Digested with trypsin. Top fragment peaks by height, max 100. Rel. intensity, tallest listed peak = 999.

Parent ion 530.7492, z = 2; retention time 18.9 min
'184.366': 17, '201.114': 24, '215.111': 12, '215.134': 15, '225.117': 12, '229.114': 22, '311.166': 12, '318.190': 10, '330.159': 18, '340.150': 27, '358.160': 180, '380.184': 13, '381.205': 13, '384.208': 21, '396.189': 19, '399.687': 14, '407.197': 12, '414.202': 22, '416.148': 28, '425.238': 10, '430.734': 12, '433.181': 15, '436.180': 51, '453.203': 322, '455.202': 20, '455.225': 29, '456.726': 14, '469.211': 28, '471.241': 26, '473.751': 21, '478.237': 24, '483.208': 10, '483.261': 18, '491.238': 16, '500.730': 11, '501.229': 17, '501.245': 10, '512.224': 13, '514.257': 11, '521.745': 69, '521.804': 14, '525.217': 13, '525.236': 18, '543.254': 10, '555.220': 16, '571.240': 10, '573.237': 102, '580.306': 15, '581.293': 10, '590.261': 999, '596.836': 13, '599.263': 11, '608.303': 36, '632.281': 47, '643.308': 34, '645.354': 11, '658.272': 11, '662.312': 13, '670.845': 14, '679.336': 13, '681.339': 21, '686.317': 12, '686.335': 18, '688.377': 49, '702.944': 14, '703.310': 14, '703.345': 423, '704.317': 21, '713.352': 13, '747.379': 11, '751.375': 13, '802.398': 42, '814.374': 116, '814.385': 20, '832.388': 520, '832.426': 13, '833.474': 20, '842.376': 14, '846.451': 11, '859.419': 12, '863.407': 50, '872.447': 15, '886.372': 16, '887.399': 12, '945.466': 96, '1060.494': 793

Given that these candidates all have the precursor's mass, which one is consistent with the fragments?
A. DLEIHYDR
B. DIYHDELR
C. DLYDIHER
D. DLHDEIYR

Answer: A
The matched b and y ions number 9 for A, 3 for B, 3 for C and 4 for D.

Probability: 99%
Matched peaks: 453.203 y3, 590.261 y4, 703.345 y5, 832.388 y6, 945.466 y7, 229.114 b2, 358.160 b3, 471.241 b4, 608.303 b5, 886.372 b7, 436.180 y3-NH3, 573.237 y4-NH3, 686.317 y5-NH3, 814.385 y6-H2O, 340.150 b3-H2O, 330.159 a3, 580.306 a5, 521.745 parent-H2O^2, 1060.494 parent, 543.254 int(EIHY)